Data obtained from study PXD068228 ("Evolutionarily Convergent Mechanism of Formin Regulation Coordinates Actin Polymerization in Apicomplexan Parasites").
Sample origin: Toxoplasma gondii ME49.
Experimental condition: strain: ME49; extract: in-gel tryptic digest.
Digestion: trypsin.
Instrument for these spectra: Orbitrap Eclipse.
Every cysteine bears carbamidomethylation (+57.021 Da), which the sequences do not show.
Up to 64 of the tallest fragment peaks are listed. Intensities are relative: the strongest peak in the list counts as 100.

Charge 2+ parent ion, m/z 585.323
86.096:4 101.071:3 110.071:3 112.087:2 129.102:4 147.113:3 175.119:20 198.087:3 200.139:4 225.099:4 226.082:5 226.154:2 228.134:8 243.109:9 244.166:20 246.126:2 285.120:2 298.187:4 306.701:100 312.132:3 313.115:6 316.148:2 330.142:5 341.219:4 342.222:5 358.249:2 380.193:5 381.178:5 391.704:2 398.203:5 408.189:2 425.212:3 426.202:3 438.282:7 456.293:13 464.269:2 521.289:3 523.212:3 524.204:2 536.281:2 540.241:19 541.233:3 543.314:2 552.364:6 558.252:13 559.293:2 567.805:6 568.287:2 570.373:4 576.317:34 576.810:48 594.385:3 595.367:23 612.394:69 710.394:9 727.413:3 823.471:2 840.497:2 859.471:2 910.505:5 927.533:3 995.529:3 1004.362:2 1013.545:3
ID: QNSIDPALRR
Certainty: very high, 99%
Modifications: none; Elemental formula: C48H84N18O16; Explained intensity: 76%; Cleavages seen: 6 of 9; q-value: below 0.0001; Order taken from the database: P6-R9
Fragment matches: 175.119 = y1; 612.394 = y5; 306.701 = y5 2+; 727.413 = y6; 840.497 = y7; 927.533 = y8; 464.269 = y8 2+; 521.289 = y9 2+; 243.109 = b2; 330.142 = b3; 558.252 = b5; 995.529 = b9; 595.367 = y5-NH3; 298.187 = y5-NH3 2+; 710.394 = y6-NH3; 823.471 = y7-NH3; 910.505 = y8-NH3; 225.099 = b2-H2O; 226.082 = b2-NH3; 312.132 = b3-H2O; 313.115 = b3-NH3; 425.212 = b4-H2O; 426.202 = b4-NH3; 540.241 = b5-H2O; 541.233 = b5-NH3; 101.071 = a1; 576.317 = p-H2O 2+; 576.810 = p-NH3 2+; 316.148 = int SID; 438.282 = int PALR; 86.096 = immonium L/I; 112.087 = immonium R-NH3